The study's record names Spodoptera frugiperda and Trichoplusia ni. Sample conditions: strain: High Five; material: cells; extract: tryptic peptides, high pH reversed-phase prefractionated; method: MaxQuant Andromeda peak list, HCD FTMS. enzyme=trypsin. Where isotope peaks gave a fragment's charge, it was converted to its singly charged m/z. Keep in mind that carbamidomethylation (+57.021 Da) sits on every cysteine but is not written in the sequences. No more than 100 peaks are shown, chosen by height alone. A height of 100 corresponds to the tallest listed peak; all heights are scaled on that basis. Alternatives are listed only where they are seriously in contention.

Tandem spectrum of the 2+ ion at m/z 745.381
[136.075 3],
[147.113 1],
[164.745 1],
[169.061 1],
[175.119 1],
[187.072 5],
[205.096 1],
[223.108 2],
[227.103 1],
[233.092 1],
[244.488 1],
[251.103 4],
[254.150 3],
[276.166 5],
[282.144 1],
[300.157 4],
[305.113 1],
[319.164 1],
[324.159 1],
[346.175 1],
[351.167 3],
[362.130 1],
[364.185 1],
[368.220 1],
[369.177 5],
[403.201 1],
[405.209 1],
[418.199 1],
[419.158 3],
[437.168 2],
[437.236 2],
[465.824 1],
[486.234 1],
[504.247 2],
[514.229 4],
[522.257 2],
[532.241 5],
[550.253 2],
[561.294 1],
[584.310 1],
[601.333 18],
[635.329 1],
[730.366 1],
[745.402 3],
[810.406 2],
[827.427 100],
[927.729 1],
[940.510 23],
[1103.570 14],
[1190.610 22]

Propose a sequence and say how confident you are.
EGISYLPEPVETR, probability 0.99

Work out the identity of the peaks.
136.075 (immonium Y); 169.061 (b2-H2O); 175.119 (y1); 187.072 (b2); 223.108 (int(SY-CO)); 227.103 (int(PE)); 233.092 (int(SY-H2O)); 251.103 (int(SY)); 276.166 (y2); 282.144 (b3-H2O); 300.157 (b3); 324.159 (int(PEP)); 346.175 (int(ISY-H2O)); 364.185 (int(ISY)); 369.177 (b4-H2O); 405.209 (y3); 522.257 (a5); 532.241 (b5-H2O); 550.253 (b5); 584.310 (y5-NH3); 601.333 (y5); 730.366 (y6); 810.406 (y7-NH3); 827.427 (y7); 940.510 (y8); 1103.570 (y9); 1190.610 (y10)

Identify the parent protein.
Poly(A)-specific ribonuclease PARN-like (LOC113492176, A0A7E5VAL8, Trichoplusia ni), residues 123 to 135.